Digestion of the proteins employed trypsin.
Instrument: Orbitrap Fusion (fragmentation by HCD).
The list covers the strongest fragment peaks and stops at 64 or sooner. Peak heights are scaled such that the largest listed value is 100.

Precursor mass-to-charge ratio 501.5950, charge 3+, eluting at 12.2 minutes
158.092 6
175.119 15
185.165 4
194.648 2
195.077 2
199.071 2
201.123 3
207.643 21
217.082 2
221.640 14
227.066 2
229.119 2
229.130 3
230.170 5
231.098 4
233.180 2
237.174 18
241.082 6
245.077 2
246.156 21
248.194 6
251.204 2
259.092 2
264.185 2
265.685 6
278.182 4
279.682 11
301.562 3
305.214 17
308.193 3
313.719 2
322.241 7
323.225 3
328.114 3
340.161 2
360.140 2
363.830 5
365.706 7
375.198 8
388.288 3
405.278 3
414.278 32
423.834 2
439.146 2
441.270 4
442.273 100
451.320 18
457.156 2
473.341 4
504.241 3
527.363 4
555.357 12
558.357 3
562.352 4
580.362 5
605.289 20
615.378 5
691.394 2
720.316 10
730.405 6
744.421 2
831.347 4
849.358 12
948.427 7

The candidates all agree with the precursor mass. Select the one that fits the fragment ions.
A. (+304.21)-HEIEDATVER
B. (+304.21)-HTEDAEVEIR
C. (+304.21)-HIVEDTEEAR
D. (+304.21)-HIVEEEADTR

Option: C; peptide: (+304.21)-HIVEDTEEAR. b and y ions that find a matching peak: 3 for A, 3 for B, 12 for C and 8 for D.

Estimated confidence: 0.99
Fragment assignments: [(175.119, "y1"), (246.156, "y2"), (375.198, "y3"), (504.241, "y4"), (605.289, "y5"), (720.316, "y6"), (849.358, "y7"), (948.427, "y8"), (442.273, "b1"), (221.640, "b1++"), (555.357, "b2"), (278.182, "b2++"), (158.092, "y1-NH3"), (229.130, "y2-NH3"), (831.347, "y7-H2O"), (414.278, "a1"), (527.363, "a2"), (199.071, "int(DT-H2O)"), (201.123, "int(VE-CO)"), (217.082, "int(DT)"), (227.066, "int(ED-H2O)"), (229.119, "int(VE)"), (231.098, "int(TE)"), (241.082, "int(EE-H2O)"), (245.077, "int(ED)"), (259.092, "int(EE)"), (360.140, "int(TEE)"), (305.214, "whole tag")]